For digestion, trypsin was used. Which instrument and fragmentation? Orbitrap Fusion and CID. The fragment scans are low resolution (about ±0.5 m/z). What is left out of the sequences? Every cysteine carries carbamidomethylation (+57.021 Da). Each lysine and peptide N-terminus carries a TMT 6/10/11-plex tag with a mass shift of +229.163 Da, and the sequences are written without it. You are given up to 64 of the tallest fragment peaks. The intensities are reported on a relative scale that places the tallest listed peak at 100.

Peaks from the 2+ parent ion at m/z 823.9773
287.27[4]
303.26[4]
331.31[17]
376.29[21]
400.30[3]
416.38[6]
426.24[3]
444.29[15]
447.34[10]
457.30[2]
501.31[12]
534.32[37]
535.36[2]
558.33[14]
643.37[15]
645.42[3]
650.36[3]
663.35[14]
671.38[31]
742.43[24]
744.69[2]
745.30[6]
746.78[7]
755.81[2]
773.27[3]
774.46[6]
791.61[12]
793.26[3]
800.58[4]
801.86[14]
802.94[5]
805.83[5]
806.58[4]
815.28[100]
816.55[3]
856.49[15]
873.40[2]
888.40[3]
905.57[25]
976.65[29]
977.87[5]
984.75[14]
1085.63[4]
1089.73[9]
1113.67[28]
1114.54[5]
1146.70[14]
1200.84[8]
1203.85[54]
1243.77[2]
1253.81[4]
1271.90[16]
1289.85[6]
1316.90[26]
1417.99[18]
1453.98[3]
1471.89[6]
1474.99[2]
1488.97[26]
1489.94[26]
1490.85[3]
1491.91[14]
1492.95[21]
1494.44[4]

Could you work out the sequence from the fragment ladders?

The precursor at m/z 823.9773, charge 2+, has a neutral mass of 1645.940 Da.

The y ladder begins at 19.018 (water plus a proton) and is read from the C-terminus:
y1 376.29: +357.27 = K(+229.16)
y2 447.34: +71.05 = A
y3 534.32: +86.98 = S
y4 663.35: +129.03 = E
y5 791.61: +128.26 = Q
y6 905.57: +113.96 = N
y7 976.65: +71.08 = A
y8 1089.73: +113.08 = L/I
y9 1146.70: +56.97 = G
y10 1203.85: +57.15 = G
y11 1316.90: +113.05 = L/I
From the final y ion to the full peptide (MH+): 330.05 = T with the terminal +229.16

The b series goes from the N-terminus, and its starting value is a proton (1.007):
b1 331.31: +330.30 = T with the terminal +229.16
b2 444.29: +112.98 = L/I
b3 501.31: +57.02 = G
b4 558.33: +57.02 = G
b5 671.38: +113.05 = L/I
b6 742.43: +71.05 = A
b7 856.49: +114.06 = N
b8 984.75: +128.26 = Q
b9 1113.67: +128.92 = E
b10 1200.84: +87.17 = S
b11 1271.90: +71.06 = A
From the final b ion to the full peptide (MH+, water subtracted): 357.04 = K(+229.16)

Peptide matched to the spectrum: TLGGLANQESAK, computed mass 1645.940 Da. Note that the steps do not separate L from I.

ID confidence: 0.99
Annotated peaks: 303.26 a1; 331.31 b1; 376.29 y1; 416.38 a2; 426.24 b2-H2O; 444.29 b2; 447.34 y2; 501.31 b3; 534.32 y3; 535.36 y3 isotope; 558.33 b4; 643.37 a5; 645.42 y4-H2O; 663.35 y4; 671.38 b5; 742.43 b6; 774.46 y5-NH3; 791.61 y5; 815.28 parent-H2O^2+; 856.49 b7; 888.40 y6-NH3; 905.57 y6; 976.65 y7; 984.75 b8; 1085.63 a9; 1089.73 y8; 1113.67 b9; 1114.54 b9 isotope; 1146.70 y9; 1200.84 b10; 1203.85 y10; 1243.77 a11; 1253.81 b11-H2O; 1271.90 b11; 1316.90 y11